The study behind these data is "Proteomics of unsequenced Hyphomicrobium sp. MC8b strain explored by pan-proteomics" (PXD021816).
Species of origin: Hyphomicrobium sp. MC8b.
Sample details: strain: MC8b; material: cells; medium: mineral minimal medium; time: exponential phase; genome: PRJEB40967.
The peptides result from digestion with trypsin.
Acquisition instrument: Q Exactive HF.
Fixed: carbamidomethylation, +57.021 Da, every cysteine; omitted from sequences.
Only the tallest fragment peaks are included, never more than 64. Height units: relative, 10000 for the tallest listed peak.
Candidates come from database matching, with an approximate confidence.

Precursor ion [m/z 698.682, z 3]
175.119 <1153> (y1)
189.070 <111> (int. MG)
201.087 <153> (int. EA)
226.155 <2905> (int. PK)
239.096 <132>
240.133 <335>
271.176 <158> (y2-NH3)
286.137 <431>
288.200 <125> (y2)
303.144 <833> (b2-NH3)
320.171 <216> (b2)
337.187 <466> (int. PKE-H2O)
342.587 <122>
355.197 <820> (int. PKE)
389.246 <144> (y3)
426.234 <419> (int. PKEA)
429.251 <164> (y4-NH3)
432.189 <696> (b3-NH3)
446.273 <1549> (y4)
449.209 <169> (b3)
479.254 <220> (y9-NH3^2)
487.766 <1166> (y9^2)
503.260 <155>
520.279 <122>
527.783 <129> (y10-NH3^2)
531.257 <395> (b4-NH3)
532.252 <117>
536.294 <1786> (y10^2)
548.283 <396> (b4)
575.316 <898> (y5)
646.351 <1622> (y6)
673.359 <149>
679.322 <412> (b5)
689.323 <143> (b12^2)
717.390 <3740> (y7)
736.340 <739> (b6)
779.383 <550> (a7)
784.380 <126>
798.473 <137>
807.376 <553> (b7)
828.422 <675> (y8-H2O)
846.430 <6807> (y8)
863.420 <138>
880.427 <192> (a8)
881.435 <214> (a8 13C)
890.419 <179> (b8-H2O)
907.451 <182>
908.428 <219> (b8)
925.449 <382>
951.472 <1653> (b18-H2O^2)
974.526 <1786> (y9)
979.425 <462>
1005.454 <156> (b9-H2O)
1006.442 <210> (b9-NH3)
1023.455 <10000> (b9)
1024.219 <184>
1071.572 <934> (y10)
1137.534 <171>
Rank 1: YREVMGATDPKEAAEGTIR [very high]
Intensity explained: 93% | Bond coverage: 17 of 18 | From protein: Nucleoside diphosphate kinase (ndk, A0A1I7NQA4) | Protein positions: 86-104 | Neutral mass: 2093.024 Da